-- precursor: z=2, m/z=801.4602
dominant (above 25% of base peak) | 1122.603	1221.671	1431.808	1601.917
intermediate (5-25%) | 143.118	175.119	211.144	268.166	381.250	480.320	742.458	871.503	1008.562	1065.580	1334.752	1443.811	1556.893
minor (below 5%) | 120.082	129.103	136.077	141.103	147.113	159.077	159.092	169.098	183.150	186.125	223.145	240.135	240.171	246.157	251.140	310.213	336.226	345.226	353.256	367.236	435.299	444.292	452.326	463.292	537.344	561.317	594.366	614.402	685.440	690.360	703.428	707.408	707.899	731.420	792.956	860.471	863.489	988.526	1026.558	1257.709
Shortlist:
1) (+57.02)-LPLVGGHEGAGIVVAR: 0.80
Annotation: y15 (1431.808); precursor (1601.917); y12 (1122.603); y13 (1221.671); a1 (143.118); y14 (1334.752); y8 (742.458); b3 (381.250); y10 (1008.562); y11 (1065.580); y9 (871.503); b2 (268.166); int PL (211.144); y1 (175.119); b4 (480.320); y6 (614.402); a2 (240.171); y2 (246.157); int PL-CO (183.150); int PLV (310.213); y15-H2O(2+) (707.408); y4 (444.292); y3 (345.226); y15-NH3(2+) (707.899); a4 (452.326); int PLVGGH (561.317); b7 (731.420); b8 (860.471); precursor-NH3(2+) (792.956); b13 (1257.709); a3 (353.256); a7 (703.428); b10 (988.526); b5 (537.344); b6 (594.366); y7 (685.440); int PLVG (367.236)

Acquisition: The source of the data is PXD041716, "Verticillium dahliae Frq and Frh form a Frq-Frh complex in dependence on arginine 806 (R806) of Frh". The sample comes from Verticillium dahliae JR2. Conditions of this sample: strain: JR2; material: mycelium; medium: simulated xylem medium; time: 2 days; extract: GFP pull-down eluate. Proteins were digested with trypsin. Spectra from Q Exactive HF. Charge deconvolution was applied to those fragments whose charge was readable.